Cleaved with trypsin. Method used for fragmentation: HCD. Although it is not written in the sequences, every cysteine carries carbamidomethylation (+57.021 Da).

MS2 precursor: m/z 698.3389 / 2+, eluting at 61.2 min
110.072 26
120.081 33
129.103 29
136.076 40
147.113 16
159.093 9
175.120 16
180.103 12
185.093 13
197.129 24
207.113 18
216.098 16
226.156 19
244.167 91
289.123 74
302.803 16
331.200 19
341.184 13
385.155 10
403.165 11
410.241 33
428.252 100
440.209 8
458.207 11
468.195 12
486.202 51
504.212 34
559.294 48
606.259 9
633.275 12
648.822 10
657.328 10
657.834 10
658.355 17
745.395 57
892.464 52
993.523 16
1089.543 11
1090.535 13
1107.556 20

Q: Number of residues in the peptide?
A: A total of 12 residues.

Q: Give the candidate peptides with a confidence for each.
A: {"(fo)-IM(ox)NTFSVMPSPK": 0.90}

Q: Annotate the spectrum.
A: 120.081 is imm. F, 129.103 is y1-H2O, 147.113 is y1, 185.093 is internal PS, 216.098 is internal NT, 226.156 is y2-H2O, 244.167 is y2, 289.123 is b2, 331.200 is y3, 385.155 is b3-H2O, 403.165 is b3, 410.241 is y4-H2O, 428.252 is y4, 486.202 is b4-H2O, 504.212 is b4, 559.294 is y5, 633.275 is b5-H2O, 658.355 is y6, 745.395 is y7, 892.464 is y8, 1089.543 is y10-H2O, 1090.535 is y10-NH3, 1107.556 is y10

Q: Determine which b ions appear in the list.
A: b2, b3 and b4.

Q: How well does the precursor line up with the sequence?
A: The error is +4.2 ppm, given a calculated m/z of 698.3360.

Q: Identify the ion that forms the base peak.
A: mz=428.252; ion=y4; description=the last 4 residues (PSPK), charge 1+